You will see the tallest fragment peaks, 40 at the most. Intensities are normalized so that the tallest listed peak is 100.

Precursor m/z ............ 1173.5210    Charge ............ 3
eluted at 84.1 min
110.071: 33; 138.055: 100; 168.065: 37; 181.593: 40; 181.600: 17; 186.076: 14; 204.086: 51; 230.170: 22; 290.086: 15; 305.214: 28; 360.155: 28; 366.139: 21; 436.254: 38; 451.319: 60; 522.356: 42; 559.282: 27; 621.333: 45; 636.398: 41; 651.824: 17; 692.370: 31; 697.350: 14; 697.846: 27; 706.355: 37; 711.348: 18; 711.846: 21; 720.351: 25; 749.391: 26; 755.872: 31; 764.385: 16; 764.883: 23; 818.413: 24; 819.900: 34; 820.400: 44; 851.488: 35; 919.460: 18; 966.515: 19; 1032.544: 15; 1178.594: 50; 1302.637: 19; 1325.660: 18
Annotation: 451.32 (y1 +K[+304.2071]); 522.36 (y2 +A); 636.40 (y3 +N); 851.49 (y5 +SQ); 966.52 (y6 +D); 1178.59 (y8 +PD); 1325.66 (y9 +F); 436.25 (b1 +[+304.2071]-M); 621.33 (b3 +GQ); 692.37 (b4 +A); 749.39 (b5 +G); 711.85 (y10-H2O^2); 818.41 (b6-H3PO4); 919.46 (b7-H3PO4); 1032.54 (b8-H3PO4); 360.16 (internal PFD); 110.07 (H immonium); 305.21 (cleaved tag)
Likeliest peptide: [+304.2071]-MGQAGS[+79.9663]TISNS[+79.9663]HAQPFDFPDDSQNAK[+304.2071] - 45%; else [+304.2071]-MGQAGS[+79.9663]TIS[+79.9663]NSHAQPFDFPDDSQNAK[+304.2071] - 25%; else [+304.2071]-MGQAGST[+79.9663]ISNS[+79.9663]HAQPFDFPDDSQNAK[+304.2071] - 15%; else [+304.2071]-MGQAGST[+79.9663]IS[+79.9663]NSHAQPFDFPDDSQNAK[+304.2071] - 10%
Protein: Gap junction alpha-1 protein (Gja1, P23242)
Residues: 320-345

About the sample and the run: The sample under study is from Mus musculus. The sample: strain: Collaborative Cross strains (mixed in multiplex); material: heart; treatment: fasted 6 hours; extract: Fe-NTA phosphopeptide enrichment; multiplexed samples: male and female mice of 58 Collaborative Cross strains plus pooled reference. Digestion of the proteins employed trypsin. Fragmentation = HCD.